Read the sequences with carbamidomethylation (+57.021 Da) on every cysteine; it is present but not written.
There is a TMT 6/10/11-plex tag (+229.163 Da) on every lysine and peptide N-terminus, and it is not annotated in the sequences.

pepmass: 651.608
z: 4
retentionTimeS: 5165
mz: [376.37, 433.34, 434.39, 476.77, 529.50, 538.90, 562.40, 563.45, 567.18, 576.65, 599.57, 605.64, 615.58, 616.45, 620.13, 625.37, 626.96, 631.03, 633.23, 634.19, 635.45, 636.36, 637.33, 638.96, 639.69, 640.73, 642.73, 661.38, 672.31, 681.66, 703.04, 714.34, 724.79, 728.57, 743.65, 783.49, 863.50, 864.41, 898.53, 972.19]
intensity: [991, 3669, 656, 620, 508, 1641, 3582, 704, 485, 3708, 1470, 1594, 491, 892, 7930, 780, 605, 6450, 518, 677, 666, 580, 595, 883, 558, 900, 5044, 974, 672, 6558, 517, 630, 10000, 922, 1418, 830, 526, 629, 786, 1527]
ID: M[Oxidation]EIHKNEAWLSEVEGK, 98%
PTMs: oxidation on M1
Chemical formula: C107[13C]12H190N25[15N]3O34S
Explained intensity: 51%
Backbone bonds with an ion: 7 of 15
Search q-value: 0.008
From protein: Formin-binding protein 1-like (FNBP1L, Q5T0N5)
Position in protein: 463-478
Species: Homo sapiens
Measured neutral mass: 2602.403 Da
Residues the ladder does not order: M1-A8, S11-E12
Peak identities: 376.37 y1 | 433.34 y2 | 434.39 y2 isotope | 538.90 b9 3+ | 562.40 y3 | 563.45 y3 isotope | 576.65 b10 3+ | 605.64 b11 3+ or b6-H2O 2+ | 661.38 y4 | 681.66 b13 3+ | 714.34 b8 2+ | 724.79 b14 3+ | 898.53 b11-H2O 2+ | 972.19 b12 2+

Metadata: Sample: Homo sapiens. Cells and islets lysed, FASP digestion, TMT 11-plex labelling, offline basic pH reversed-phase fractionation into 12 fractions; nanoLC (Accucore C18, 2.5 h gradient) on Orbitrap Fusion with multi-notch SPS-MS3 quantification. Sample details: run type: fraction series; material: hiPSC-derived pancreatic endocrine cells and adult pancreatic islets (mixed in TMT pool); extract: basic pH reversed-phase peptide fraction. Protease: trypsin. Spectra were recorded on Orbitrap Fusion using CID fragmentation. Fragment m/z values are accurate only to about 0.5.